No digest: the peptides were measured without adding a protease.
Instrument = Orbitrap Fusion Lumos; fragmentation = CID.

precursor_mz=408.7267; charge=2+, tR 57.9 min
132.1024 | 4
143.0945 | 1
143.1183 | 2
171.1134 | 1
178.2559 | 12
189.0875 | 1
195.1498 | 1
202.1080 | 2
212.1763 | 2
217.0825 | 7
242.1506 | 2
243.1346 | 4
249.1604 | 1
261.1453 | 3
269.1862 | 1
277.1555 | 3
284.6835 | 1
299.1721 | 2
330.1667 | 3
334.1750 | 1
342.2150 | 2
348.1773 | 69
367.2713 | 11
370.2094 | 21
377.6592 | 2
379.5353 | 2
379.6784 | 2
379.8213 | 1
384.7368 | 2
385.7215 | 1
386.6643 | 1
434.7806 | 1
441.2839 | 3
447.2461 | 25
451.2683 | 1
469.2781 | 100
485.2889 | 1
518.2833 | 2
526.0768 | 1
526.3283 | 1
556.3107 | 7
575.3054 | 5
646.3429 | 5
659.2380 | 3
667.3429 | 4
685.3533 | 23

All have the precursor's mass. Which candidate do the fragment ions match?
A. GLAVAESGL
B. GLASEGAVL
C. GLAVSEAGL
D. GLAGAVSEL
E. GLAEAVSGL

Best fit: D

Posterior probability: 0.99
Peak assignments: {"y_1": 132.1024, "y_2": 261.1453, "y_3": 348.1773, "y_4": 447.2461, "y_5": 518.2833, "y_6": 575.3054, "y_7": 646.3429, "b_2": 171.1134, "b_3": 242.1506, "b_4": 299.1721, "b_5": 370.2094, "b_6": 469.2781, "b_7": 556.3107, "b_8": 685.3533, "y_2-H2O": 243.1346, "y_3-H2O": 330.1667, "b_6-H2O": 451.2683, "b_8-H2O": 667.3429, "a_2": 143.1183, "a_5": 342.2150, "a_6": 441.2839, "int. SE-CO": 189.0875, "int. SE": 217.0825}